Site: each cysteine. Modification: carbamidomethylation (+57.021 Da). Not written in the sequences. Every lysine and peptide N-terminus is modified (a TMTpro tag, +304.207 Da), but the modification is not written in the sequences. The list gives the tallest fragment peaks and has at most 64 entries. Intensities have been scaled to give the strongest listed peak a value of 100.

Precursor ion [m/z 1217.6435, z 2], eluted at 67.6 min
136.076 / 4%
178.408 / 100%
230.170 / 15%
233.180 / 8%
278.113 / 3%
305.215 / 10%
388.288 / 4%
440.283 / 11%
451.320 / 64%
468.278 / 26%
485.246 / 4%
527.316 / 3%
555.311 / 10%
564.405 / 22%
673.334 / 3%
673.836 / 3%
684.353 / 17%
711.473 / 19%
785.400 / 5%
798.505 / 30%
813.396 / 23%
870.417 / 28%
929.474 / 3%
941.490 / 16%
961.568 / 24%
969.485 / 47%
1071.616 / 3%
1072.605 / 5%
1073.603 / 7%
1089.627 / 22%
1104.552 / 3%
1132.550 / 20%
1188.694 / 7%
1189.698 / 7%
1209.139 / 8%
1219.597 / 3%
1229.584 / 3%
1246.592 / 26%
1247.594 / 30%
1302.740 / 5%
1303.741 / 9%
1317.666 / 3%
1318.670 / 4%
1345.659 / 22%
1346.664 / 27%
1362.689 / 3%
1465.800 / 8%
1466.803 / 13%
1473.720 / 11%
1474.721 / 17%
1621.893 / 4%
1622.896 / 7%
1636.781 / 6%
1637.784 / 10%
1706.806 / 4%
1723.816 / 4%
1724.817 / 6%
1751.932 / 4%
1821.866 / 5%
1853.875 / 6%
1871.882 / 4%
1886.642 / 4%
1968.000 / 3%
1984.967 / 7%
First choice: YSEEGVYNVQYSFIK (99%)
Mods: only the fixed ones; Formula: C101[13C]14H170N20[15N]4O33; Precursor mass error: +0.5 ppm; Bonds covered: 14 of 14; Source protein: Palmitoyl-protein thioesterase ABHD10, mitochondrial (ABHD10, Q9NUJ1)
Marked peaks:
mz,ion
136.08,imm. Y
278.11,internal YN
305.22,intact tag
440.28,a1
451.32,y1
468.28,b1
527.32,a2
555.31,b2
564.41,y2
684.35,b3
711.47,y3
785.40,a4
798.51,y4
813.40,b4
870.42,b5
941.49,a6
961.57,y5
969.49,b6
1071.62,y6-H2O
1072.61,y6-NH3
1073.60,y6-NH3 isotope
1089.63,y6
1104.55,a7
1132.55,b7
1188.69,y7
1189.70,y7 isotope
1209.14,precursor-NH3++
1246.59,b8
1247.59,b8 isotope
1302.74,y8
1317.67,a9
1318.67,a9 isotope
1345.66,b9
1346.66,b9 isotope
1465.80,y9
1466.80,y9 isotope
1473.72,b10
1474.72,b10 isotope
1621.89,y11
1622.90,y11 isotope
1636.78,b11
1637.78,b11 isotope
1723.82,b12
1724.82,b12 isotope

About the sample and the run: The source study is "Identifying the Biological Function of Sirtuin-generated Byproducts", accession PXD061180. Species: Homo sapiens. Sample conditions: strain: HCT116; material: cell lysate; extract: soluble fraction after 48-58 °C heat gradient; multiplexed treatments: water control, O-acetyl-ADP-ribose, ADP-ribose, nicotinamide, NAD, AMP (1 mM each). Digested with trypsin. Fragmentation by HCD; spectra measured on Orbitrap Fusion Lumos.